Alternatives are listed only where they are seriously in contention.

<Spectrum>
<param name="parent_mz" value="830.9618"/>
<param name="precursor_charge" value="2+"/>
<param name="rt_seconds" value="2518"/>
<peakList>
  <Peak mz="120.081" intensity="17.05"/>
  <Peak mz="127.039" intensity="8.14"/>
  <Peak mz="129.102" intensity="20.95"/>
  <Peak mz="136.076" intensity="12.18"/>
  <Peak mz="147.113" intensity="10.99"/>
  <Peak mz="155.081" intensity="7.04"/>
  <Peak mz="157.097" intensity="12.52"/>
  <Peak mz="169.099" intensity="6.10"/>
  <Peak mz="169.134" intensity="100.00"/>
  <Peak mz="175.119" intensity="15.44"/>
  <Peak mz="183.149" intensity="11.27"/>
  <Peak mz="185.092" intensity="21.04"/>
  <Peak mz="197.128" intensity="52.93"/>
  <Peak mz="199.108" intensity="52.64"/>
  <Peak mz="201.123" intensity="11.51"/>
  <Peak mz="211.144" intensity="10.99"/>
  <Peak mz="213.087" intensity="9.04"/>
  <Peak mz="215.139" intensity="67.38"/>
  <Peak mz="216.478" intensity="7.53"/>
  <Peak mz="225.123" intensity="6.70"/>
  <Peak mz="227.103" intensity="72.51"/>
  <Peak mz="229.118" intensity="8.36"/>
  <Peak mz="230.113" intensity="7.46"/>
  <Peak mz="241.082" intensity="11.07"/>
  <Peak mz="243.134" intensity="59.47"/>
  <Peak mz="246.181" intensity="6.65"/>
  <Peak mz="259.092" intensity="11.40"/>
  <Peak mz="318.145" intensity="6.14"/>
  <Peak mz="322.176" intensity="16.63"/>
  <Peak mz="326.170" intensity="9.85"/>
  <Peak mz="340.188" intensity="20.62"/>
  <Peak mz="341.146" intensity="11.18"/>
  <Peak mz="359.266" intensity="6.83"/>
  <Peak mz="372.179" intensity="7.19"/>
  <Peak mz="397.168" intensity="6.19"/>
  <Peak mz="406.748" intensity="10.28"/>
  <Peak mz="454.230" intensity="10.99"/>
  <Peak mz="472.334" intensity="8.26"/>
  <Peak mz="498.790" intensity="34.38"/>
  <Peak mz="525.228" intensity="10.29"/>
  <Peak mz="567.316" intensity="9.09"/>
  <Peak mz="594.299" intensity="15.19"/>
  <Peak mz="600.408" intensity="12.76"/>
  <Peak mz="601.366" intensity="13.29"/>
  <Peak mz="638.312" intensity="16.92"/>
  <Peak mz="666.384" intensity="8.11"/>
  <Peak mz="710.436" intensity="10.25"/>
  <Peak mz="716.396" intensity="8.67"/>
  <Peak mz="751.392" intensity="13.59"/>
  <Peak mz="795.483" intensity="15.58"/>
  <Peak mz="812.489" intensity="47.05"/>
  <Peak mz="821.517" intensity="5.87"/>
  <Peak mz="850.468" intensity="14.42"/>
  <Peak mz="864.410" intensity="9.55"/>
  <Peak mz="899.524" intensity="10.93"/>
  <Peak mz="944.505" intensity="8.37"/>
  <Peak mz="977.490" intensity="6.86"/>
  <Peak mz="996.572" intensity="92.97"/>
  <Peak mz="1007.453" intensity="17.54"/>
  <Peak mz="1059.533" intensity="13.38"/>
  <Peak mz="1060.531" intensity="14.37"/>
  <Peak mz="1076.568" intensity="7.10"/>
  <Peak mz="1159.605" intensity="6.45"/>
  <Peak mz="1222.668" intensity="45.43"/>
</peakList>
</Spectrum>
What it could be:
  EIPVPEPSPDQILVK	almost certain
Formula: C76H125N17O24 | Calculated monoisotopic mass: 1659.9083 Da | Error: +0.4 ppm | Backbone bonds with an ion: 10 of 14 | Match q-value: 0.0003 | Order taken from the database: E1-I2, P5-E6, P9-D10, Q11-I12
Peak identities: 147.113 y1, 246.181 y2, 359.266 y3, 600.408 y5, 812.489 y7, 406.748 y7++, 899.524 y8, 996.572 y9, 498.790 y9++, 1222.668 y11, 243.134 b2, 340.188 b3, 129.102 y1-H2O, 225.123 b2-H2O, 322.176 b3-H2O, 215.139 a2, 326.170 int. VPE, 341.146 int. PDQ, 454.230 int. PDQI, 525.228 int. PSPDQ, 567.316 int. PDQIL, 638.312 int. PSPDQI, 666.384 int. PDQILV

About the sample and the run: Conditions of this sample: organism: Alternaria alternata; material: resting conidia. enzyme=trypsin. The instrument was Q Exactive.